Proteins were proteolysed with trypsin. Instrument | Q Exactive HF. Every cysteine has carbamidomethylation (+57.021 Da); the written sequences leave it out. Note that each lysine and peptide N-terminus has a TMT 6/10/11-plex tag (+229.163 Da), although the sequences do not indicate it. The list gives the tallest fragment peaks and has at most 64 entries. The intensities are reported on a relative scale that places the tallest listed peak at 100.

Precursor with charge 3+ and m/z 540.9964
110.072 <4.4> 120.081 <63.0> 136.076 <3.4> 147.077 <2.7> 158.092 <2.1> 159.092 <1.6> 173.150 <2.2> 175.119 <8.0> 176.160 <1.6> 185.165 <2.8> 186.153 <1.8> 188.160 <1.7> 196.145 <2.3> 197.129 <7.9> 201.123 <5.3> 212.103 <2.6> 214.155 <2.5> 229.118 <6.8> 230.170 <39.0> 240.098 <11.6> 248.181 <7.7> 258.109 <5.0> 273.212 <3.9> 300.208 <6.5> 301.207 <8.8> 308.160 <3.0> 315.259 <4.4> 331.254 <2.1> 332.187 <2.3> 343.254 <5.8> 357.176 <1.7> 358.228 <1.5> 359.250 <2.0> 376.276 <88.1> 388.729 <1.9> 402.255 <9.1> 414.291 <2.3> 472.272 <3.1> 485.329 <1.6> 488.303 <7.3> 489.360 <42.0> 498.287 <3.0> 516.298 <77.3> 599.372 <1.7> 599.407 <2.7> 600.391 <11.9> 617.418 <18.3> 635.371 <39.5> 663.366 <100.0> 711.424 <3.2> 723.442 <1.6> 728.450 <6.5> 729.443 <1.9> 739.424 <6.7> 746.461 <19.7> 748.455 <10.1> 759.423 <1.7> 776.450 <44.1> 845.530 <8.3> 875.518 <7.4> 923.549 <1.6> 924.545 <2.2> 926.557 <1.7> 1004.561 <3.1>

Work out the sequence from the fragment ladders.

Converting the precursor at m/z 540.9964 (3+) to neutral mass gives 1619.967 Da.

From the C-terminus, the y series, with water plus one proton (19.018) as its origin:
y1 376.276: +357.258 = K(+229.16)
y2 489.360: +113.084 = L/I
y3 617.418: +128.058 = Q
y4 746.461: +129.043 = E
y5 845.530: +99.069 = V
MH+ - last y ion: 775.44 = a gap of unknown composition

Starting from a proton (1.007), the b series reads from the N-terminus:
b1 301.207: +300.200 = A with the terminal +229.16
b2 402.255: +101.048 = T
b3 516.298: +114.043 = N
b4 663.366: +147.068 = F
b5 776.450: +113.084 = L/I
b6 875.518: +99.068 = V
b7 1004.561: +129.043 = E
From the last b ion to the whole peptide (MH+ - H2O): 598.40 = a gap of unknown composition

With a calculated mass of 1619.965 Da, ATNFLVEQIK is the matched peptide. The masses do not tell L from I, so that choice is not read from the ladders.

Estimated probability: 0.99
Fragment ions: 120.081 Imm-F, 201.123 int(VE-CO), 229.118 int(VE), 230.170 whole tag, 240.098 int(EQ-H2O), 258.109 int(EQ), 273.212 a1, 301.207 b1, 357.176 int(VEQ), 359.250 y1-NH3, 376.276 y1, 402.255 b2, 488.303 a3, 489.360 y2, 498.287 b3-H2O, 516.298 b3, 599.407 y3-H2O, 600.391 y3-NH3, 617.418 y3, 635.371 a4, 663.366 b4, 728.450 y4-H2O, 746.461 y4, 748.455 a5, 759.423 b5-NH3, 776.450 b5, 845.530 y5, 875.518 b6, 1004.561 b7